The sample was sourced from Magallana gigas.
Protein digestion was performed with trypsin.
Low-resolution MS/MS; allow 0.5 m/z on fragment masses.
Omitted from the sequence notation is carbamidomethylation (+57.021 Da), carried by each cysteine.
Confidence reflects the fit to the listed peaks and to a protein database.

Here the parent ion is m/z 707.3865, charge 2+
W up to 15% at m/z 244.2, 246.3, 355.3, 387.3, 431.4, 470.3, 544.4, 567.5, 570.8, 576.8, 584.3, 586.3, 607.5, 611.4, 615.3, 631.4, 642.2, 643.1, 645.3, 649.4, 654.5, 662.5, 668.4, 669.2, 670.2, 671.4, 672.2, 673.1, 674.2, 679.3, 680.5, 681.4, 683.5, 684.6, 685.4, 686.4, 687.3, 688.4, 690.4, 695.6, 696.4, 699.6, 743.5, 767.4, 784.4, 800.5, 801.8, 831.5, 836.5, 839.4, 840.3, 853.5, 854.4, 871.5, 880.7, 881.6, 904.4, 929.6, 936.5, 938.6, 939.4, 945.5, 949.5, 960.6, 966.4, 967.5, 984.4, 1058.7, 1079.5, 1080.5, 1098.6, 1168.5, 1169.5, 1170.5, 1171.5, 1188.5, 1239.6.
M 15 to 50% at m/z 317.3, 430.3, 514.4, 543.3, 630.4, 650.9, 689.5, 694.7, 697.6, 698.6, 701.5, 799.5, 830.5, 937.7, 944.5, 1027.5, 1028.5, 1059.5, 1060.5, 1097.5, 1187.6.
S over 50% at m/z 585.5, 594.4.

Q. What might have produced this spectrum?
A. ILQDNEASLIAAR, 0.99

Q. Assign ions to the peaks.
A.
246.3: y2
317.3: y3
355.3: b3
430.3: y4
431.4: y4 iso1
470.3: b4
543.3: y5
544.4: y5 iso1
584.3: b5
585.5: y11-H2O²⁺
594.4: y11²⁺
630.4: y6
631.4: y6 iso1
650.9: y12²⁺
696.4: b6-NH3
698.6: parent-H2O²⁺
701.5: y7
767.4: b7-NH3
784.4: b7
830.5: y8
831.5: y8 iso1
854.4: b8-NH3
871.5: b8
944.5: y9
945.5: y9 iso1
966.4: b9-H2O
967.5: b9-NH3
984.4: b9
1059.5: y10
1060.5: y10 iso1
1079.5: b10-H2O
1080.5: b10-NH3
1097.5: b10
1098.6: b10 iso1
1168.5: b11
1169.5: y11-H2O
1187.6: y11
1188.5: y11 iso1
1239.6: b12

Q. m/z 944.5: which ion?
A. The peak at m/z 944.5 belongs to y9, i.e. the last 9 residues (NEASLIAAR), charge 1+.

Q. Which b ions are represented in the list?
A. b3, b4, b5, b7, b8, b9, b10, b11 and b12.